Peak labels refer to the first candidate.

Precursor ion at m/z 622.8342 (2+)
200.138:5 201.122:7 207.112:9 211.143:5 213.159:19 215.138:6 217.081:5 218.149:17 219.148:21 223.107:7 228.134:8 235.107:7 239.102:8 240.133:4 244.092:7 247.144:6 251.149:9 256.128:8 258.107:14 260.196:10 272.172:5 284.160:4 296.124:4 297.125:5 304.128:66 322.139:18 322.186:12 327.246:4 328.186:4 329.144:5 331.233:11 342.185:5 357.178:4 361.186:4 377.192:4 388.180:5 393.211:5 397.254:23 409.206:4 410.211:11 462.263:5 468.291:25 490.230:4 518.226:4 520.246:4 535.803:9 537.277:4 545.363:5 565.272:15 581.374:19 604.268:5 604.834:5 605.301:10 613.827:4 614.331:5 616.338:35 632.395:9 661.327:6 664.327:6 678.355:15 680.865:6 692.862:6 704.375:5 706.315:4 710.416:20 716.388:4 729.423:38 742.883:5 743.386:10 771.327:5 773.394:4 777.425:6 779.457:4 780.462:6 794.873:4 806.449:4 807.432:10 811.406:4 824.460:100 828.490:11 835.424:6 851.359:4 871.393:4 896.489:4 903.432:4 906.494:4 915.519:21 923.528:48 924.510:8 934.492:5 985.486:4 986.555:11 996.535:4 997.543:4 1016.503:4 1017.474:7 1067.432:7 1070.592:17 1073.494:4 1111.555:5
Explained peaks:
ion	m/z
y_2 +LK	260.196
y_3 +H	397.254
y_4 +A	468.291
y_5 +I	581.374
y_6 +E	710.416
y_7 +N	824.460
y_8 +V	923.528
y_8++	462.263
y_9 +F	1070.592
y_9++	535.803
b_3 +SSF	322.139
y_7-H2O	806.449
y_7-NH3	807.432
y_8-NH3	906.494
b_3-H2O	304.128
b_5-NH3	518.226
p-H2O++	613.827
int IAH	322.186
int NEI	357.178
int FVN	361.186
int FVNE	490.230
p-H2O++ isotope	614.331
Interpretation: SSFVNEIAHLK, probability 99%
PTMs: none
Molecular formula: C56H89N15O17
Calculated monoisotopic mass: 1243.6561 Da
Precursor mass error: -1.8 ppm
Explained intensity: 41%
Measured neutral mass: 1243.654 Da
Residues the ladder does not order: L10-K11

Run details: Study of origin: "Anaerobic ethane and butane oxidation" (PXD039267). Experimental condition: organism: enrichment culture dominated by Candidatus Alkanivorans nitratireducens; material: enrichment culture cells; treatment: butane and nitrate; time: Phase 2 (nitrite reduction after nitrate depletion); setting: anaerobic bioreactor. Digestion enzyme: trypsin. MS instrument: Q Exactive | fragmentation: HCD.